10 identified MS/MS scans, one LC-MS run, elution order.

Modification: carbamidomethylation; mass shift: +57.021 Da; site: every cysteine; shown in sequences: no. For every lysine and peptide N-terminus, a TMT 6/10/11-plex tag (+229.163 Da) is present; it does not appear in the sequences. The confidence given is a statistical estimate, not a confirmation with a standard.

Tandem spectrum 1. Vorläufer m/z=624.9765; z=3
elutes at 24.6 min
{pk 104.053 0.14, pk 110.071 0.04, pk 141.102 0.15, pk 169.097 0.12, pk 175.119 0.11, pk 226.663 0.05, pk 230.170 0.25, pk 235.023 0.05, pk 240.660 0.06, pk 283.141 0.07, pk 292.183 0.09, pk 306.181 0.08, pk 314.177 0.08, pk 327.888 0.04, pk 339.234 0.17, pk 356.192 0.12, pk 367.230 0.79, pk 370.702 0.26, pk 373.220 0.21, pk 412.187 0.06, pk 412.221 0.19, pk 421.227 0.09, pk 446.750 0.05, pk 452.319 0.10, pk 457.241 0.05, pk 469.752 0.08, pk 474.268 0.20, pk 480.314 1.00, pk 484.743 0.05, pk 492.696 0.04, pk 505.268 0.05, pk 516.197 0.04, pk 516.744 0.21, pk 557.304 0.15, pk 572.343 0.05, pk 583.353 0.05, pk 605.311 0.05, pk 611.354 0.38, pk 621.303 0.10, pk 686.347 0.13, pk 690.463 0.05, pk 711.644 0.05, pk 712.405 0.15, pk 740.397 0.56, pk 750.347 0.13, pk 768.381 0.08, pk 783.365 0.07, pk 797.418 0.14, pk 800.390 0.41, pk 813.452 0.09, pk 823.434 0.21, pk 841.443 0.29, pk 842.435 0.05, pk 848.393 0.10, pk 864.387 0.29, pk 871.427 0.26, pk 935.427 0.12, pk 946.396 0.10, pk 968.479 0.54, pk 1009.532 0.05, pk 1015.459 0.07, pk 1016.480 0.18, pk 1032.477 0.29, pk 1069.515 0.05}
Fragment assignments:
175.119 → y_1
373.220 → y_3
474.268 → y_4
621.303 → y_5
750.347 → y_6
864.387 → y_7
935.427 → y_8
1032.477 → y_9
516.744 → y_9²⁺
367.230 → b_1
480.314 → b_2
240.660 → b_2²⁺
611.354 → b_3
306.181 → b_3²⁺
740.397 → b_4
370.702 → b_4²⁺
841.443 → b_5
421.227 → b_5²⁺
469.752 → b_6²⁺
1009.532 → b_7
505.268 → b_7²⁺
356.192 → y_3-NH3
457.241 → y_4-NH3
557.304 → y_5-CH4SO
686.347 → y_6-CH4SO
800.390 → y_7-CH4SO
871.427 → y_8-CH4SO
968.479 → y_9-CH4SO
1015.459 → y_9-NH3
484.743 → y_9-CH4SO²⁺
823.434 → b_5-H2O
412.221 → b_5-H2O²⁺
339.234 → a_1
452.319 → a_2
583.353 → a_3
712.405 → a_4
813.452 → a_5
141.102 → internal PA-CO
169.097 → internal PA
283.141 → internal PAN
104.053 → imm(M)
110.071 → imm(H)
230.170 → tag ion
Peptide: HLMETPANEM(ox)TPTR [0.99]
Precursor mass error: +0.2 ppm
Backbone bonds with an ion: 12 of 13
From protein: Cytosol aminopeptidase (LAP3, A0ABI7ZES9)
Location: 219-232
Taxon: Felis catus

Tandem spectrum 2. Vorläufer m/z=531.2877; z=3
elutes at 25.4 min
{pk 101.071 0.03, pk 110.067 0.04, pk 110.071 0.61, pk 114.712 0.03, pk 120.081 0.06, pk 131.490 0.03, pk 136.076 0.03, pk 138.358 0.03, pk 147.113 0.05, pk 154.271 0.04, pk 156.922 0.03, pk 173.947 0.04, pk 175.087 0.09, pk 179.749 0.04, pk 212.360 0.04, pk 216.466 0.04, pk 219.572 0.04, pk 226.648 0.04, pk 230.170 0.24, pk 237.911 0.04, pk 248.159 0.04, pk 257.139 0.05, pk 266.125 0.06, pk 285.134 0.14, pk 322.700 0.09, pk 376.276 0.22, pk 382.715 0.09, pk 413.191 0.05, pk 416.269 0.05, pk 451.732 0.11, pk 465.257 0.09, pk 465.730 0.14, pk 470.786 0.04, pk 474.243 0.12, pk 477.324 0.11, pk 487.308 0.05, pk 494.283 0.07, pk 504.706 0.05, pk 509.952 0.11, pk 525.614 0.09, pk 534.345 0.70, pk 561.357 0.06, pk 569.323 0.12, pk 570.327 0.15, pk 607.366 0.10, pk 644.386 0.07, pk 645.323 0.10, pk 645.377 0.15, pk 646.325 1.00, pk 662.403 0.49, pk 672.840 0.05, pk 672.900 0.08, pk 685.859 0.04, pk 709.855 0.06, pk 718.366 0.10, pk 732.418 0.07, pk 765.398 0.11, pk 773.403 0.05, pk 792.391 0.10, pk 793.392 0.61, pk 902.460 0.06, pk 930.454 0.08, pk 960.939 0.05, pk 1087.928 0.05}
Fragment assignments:
376.276 → y_1
477.324 → y_2
534.345 → y_3
662.403 → y_4
416.269 → b_2
646.325 → b_4
793.392 → b_5
930.454 → b_6
465.730 → b_6²⁺
645.377 → y_4-NH3
322.700 → y_4-H2O²⁺
465.257 → y_6-NH3²⁺
765.398 → a_5
902.460 → a_6
525.614 → p-NH3³⁺
257.139 → internal FH-CO
266.125 → internal HQ
285.134 → internal FH
413.191 → internal FHQ
101.071 → imm(Q)
110.071 → imm(H)
120.081 → imm(F)
230.170 → tag ion
Peptide: SVDDFHQGTK [0.99]
Precursor mass error: +0.3 ppm
Backbone bonds with an ion: 7 of 9
From protein: Amidohydrolase-related domain-containing protein (DPYS, A0ABI7YJM2)
Location: 79-88
Taxon: Felis catus

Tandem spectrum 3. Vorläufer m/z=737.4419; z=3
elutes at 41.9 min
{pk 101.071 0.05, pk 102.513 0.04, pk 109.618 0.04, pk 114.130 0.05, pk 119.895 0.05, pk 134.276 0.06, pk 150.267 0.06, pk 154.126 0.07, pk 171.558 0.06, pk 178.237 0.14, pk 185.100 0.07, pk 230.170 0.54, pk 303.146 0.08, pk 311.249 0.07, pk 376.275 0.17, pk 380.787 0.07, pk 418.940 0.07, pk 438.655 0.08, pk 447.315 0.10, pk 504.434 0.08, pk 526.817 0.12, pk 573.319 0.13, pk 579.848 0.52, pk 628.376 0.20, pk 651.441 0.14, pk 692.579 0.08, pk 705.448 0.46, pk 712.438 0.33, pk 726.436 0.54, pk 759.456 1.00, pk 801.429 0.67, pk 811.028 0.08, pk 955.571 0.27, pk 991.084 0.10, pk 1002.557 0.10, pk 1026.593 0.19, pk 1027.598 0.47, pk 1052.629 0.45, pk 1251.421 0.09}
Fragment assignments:
376.275 → y_1
447.315 → y_2
759.456 → y_5
955.571 → y_7
1052.629 → y_8
526.817 → y_8²⁺
705.448 → y_9²⁺
573.319 → b_4
801.429 → b_6
579.848 → b_7²⁺
628.376 → b_8²⁺
726.436 → b_10²⁺
651.441 → internal KPPV
101.071 → imm(Q)
230.170 → tag ion
Peptide: ASGQLDKPPVPSQAK [0.99]
Precursor mass error: -0.0 ppm
Backbone bonds with an ion: 7 of 14
From protein: Rab-GAP TBC domain-containing protein (TBC1D10A, A0ABI7YQQ4)
Location: 441-455
Taxon: Felis catus

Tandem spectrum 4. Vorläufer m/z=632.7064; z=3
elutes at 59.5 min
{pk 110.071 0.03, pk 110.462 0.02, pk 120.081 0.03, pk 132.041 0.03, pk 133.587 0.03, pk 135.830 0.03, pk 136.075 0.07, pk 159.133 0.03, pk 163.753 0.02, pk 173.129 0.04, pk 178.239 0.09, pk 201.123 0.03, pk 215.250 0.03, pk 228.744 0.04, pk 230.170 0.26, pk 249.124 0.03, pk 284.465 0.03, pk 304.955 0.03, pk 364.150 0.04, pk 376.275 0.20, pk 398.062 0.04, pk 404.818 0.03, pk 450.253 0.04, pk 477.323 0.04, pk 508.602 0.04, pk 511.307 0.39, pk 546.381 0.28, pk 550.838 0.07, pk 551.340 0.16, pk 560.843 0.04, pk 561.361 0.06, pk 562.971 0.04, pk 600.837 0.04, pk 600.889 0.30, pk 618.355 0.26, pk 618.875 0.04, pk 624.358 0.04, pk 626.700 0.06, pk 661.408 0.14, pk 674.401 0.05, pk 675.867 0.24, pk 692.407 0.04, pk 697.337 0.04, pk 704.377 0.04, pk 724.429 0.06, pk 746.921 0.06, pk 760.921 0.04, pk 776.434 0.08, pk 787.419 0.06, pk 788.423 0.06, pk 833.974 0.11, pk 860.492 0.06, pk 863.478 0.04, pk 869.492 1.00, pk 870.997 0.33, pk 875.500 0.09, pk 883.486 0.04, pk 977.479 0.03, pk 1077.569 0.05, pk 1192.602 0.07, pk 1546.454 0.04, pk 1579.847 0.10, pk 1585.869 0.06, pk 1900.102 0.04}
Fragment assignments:
376.275 → y_1
546.381 → y_3
661.408 → y_4
776.434 → y_5
875.500 → y_6
674.401 → y_8²⁺
450.253 → b_2
511.307 → b_5²⁺
560.843 → b_6²⁺
618.355 → b_7²⁺
675.867 → b_8²⁺
704.377 → b_9²⁺
760.921 → b_10²⁺
626.700 → p-H2O³⁺
136.075 → imm(Y)
230.170 → tag ion
Peptide: GYVKDVDDGLK [0.99]
Precursor mass error: +0.1 ppm
Backbone bonds with an ion: 8 of 10
From protein: Acetyl-CoA carboxylase 1 (ACACA, A0ABI8ACI9)
Location: 328-338
Taxon: Felis catus

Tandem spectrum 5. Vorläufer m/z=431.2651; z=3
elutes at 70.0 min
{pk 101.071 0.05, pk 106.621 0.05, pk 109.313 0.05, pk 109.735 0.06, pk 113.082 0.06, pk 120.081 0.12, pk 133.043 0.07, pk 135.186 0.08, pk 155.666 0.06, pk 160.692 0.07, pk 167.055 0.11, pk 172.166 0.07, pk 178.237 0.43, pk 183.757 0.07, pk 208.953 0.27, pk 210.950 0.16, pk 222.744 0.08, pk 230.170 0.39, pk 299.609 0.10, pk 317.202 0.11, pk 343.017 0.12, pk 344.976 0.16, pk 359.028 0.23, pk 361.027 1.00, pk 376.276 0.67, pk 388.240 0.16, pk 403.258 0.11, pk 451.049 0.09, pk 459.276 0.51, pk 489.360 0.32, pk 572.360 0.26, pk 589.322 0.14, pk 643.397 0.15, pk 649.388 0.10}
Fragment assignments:
376.276 → y_1
489.360 → y_2
649.388 → y_3
388.240 → b_2
459.276 → b_3
572.360 → b_4
643.397 → b_5
133.043 → imm(C(cam))
230.170 → tag ion
Peptide: ASALACLK [0.98]
Precursor mass error: -0.1 ppm
Backbone bonds with an ion: 6 of 7
From protein: Acetyltransferase component of pyruvate dehydrogenase complex (DLAT, A0ABI7ZC99)
Location: 483-490
Taxon: Felis catus

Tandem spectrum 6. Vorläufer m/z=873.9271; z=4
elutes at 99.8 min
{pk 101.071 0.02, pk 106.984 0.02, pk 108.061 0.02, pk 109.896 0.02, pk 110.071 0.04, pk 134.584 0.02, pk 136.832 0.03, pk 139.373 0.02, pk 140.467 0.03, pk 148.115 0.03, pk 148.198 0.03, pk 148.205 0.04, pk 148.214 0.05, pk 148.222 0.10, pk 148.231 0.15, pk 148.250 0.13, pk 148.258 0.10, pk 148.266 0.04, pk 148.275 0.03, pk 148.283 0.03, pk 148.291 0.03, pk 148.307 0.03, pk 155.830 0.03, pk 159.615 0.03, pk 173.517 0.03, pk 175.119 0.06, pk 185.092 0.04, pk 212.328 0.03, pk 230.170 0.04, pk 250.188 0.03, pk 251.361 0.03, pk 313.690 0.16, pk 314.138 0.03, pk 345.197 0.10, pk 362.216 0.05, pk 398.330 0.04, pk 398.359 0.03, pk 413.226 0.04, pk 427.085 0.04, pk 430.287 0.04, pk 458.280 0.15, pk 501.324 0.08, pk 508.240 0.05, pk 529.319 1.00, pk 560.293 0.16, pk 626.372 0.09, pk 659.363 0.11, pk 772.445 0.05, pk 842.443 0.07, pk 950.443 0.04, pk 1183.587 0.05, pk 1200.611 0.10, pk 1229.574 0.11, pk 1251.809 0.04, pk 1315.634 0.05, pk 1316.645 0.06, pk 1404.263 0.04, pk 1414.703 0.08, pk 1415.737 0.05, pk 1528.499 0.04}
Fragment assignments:
175.119 → y_1
413.226 → y_3
560.293 → y_4
659.363 → y_5
772.445 → y_6
1200.611 → y_10
1315.634 → y_11
1414.703 → y_12
345.197 → b_1
458.280 → b_2
529.319 → b_3
626.372 → b_4
1183.587 → y_10-NH3
430.287 → a_2
501.324 → a_3
185.092 → internal PS
508.240 → internal PPPSE
101.071 → imm(Q)
110.071 → imm(H)
230.170 → tag ion
1316.645 → y_11 isotope
Peptide: DLAPPPSEPSESFQEHTVDGENQIVFTHR [0.90]
Precursor mass error: -0.1 ppm
Backbone bonds with an ion: 12 of 28
From protein: Tenascin C (TNC, A0ABI7X4E5)
Location: 75-103
Taxon: Felis catus

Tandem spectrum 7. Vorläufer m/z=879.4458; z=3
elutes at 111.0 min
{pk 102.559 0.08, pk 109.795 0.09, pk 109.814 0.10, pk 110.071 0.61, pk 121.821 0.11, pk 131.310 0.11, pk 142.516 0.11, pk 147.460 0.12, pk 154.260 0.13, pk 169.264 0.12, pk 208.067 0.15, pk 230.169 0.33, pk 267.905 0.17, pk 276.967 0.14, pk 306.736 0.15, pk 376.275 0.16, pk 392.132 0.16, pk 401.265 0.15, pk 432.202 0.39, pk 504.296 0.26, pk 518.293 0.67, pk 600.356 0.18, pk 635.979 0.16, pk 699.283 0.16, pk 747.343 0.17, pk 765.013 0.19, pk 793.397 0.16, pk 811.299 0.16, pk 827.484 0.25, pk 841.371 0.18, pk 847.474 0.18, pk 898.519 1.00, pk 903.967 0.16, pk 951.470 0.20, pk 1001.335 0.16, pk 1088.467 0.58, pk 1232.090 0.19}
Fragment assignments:
432.202 → y_3
747.343 → y_6
1088.467 → y_9
600.356 → b_3
827.484 → b_5
898.519 → b_6
518.293 → b_7²⁺
110.071 → imm(H)
230.169 → tag ion
Peptide: LQELNAHIVVSDPEDVTDCPR [0.90]
Precursor mass error: +1.6 ppm
Backbone bonds with an ion: 7 of 20
From protein: protein kinase C (PKN2, A0ABI7YXM7)
Location: 100-120
Taxon: Felis catus

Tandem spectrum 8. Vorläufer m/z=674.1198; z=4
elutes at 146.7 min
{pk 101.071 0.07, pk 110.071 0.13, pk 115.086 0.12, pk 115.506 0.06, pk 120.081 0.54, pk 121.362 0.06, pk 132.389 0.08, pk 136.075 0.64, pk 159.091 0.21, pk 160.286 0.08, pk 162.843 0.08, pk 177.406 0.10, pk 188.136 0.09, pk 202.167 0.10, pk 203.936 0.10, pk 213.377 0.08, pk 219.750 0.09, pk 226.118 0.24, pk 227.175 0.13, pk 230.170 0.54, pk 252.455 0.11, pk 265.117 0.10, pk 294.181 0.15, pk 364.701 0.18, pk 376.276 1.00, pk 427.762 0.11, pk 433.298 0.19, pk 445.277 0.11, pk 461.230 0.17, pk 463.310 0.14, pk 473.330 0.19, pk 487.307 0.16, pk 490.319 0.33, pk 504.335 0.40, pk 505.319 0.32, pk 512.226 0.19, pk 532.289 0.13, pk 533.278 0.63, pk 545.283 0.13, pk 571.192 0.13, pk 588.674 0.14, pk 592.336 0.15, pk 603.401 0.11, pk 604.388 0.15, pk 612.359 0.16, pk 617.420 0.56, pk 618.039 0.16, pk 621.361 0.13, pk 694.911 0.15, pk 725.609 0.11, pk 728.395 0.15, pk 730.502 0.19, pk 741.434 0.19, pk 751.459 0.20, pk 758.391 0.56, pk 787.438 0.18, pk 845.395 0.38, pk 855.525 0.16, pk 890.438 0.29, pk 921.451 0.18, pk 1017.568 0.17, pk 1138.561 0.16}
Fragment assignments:
376.276 → y_1
504.335 → y_2
617.420 → y_3
730.502 → y_4
533.278 → b_3
758.391 → b_5
921.451 → b_6
487.307 → y_2-NH3
101.071 → imm(Q)
120.081 → imm(F)
136.075 → imm(Y)
230.170 → tag ion
Peptide: STDPQYFLDTPQQAAAILQK [0.90]
Precursor mass error: +0.9 ppm
Backbone bonds with an ion: 7 of 19
From protein: Hydroxypyruvate isomerase (putative) (HYI, A0ABI8AF89)
Location: 242-261
Taxon: Felis catus

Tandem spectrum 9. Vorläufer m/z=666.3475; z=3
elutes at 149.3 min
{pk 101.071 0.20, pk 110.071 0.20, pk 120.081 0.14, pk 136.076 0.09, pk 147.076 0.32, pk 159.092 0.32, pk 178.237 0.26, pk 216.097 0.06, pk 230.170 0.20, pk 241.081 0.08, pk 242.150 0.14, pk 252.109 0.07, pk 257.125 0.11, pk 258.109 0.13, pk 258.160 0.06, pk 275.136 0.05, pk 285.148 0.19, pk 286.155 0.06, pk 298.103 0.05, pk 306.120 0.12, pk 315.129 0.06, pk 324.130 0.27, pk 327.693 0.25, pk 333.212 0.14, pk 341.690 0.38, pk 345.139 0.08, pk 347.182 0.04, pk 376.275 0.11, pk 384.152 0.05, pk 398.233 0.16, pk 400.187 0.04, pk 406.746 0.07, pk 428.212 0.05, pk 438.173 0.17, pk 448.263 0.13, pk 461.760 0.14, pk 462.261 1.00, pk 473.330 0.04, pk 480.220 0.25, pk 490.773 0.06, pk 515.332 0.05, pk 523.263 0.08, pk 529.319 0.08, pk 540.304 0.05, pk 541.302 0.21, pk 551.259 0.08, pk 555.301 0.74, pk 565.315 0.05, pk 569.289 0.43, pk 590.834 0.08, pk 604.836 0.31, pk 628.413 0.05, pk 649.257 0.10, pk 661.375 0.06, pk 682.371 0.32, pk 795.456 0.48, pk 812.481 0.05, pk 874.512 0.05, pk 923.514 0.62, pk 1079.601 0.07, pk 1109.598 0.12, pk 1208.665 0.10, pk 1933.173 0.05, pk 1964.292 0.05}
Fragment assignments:
147.076 → y_1
275.136 → y_2
569.289 → b_3
285.148 → b_3²⁺
682.371 → b_4
341.690 → b_4²⁺
795.456 → b_5
398.233 → b_5²⁺
923.514 → b_6
462.261 → b_6²⁺
1109.598 → b_7
555.301 → b_7²⁺
1208.665 → b_8
604.836 → b_8²⁺
661.375 → b_9²⁺
257.125 → y_2-H2O
258.109 → y_2-NH3
345.139 → y_3-NH3
216.097 → internal SQ
242.150 → internal LQ
258.160 → internal WV-CO
286.155 → internal WV
315.129 → internal QAD
428.212 → internal LQAD
101.071 → imm(Q)
110.071 → imm(H)
159.092 → imm(W)
230.170 → tag ion
Peptide: SHDILQWVLQADSQQ [0.99]
Precursor mass error: -0.5 ppm
Backbone bonds with an ion: 9 of 14
From protein: Leucine rich repeat containing 59 (LRRC59, A0ABI8ADK7)
Location: 292-306
Taxon: Felis catus

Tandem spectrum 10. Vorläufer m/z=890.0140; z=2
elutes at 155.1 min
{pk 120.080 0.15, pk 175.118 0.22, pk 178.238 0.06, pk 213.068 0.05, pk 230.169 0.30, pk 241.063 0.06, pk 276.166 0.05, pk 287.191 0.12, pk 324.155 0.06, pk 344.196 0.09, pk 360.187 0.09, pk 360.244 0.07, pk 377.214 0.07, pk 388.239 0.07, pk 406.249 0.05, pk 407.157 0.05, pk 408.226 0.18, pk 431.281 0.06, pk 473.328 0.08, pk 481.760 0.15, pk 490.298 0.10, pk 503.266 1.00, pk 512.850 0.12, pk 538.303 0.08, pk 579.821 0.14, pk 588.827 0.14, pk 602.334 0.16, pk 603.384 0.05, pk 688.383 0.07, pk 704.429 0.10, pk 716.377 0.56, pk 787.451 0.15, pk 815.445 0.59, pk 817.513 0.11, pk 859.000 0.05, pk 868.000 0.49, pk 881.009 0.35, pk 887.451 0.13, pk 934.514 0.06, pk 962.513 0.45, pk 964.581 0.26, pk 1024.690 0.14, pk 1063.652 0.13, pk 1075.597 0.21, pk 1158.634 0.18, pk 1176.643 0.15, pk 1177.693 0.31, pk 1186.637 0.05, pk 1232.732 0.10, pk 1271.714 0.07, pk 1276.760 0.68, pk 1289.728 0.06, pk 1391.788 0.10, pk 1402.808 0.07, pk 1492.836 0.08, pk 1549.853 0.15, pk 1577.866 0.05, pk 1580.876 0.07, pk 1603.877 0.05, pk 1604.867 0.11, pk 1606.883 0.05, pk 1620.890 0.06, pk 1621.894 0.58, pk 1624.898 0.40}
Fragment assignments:
175.118 → y_1
276.166 → y_2
377.214 → y_3
490.298 → y_4
603.384 → y_5
704.429 → y_6
817.513 → y_7
964.581 → y_8
1063.652 → y_9
1177.693 → y_10
1276.760 → y_11
1391.788 → y_12
1492.836 → y_13
287.191 → b_1
388.239 → b_2
503.266 → b_3
602.334 → b_4
716.377 → b_5
815.445 → b_6
962.513 → b_7
1075.597 → b_8
1176.643 → b_9
1289.728 → b_10
1402.808 → b_11
360.187 → y_3-NH3
1158.634 → b_9-H2O
1271.714 → b_10-H2O
360.244 → a_2
688.383 → a_5
787.451 → a_6
934.514 → a_7
881.009 → p-H2O²⁺
120.080 → imm(F)
230.169 → tag ion
Peptide: GTDVNVFITILTTR [0.99]
Precursor mass error: -0.4 ppm
Backbone bonds with an ion: 13 of 13

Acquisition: The sample originates from Felis catus. The digesting enzyme was trypsin. The instrument used was Orbitrap Fusion Lumos.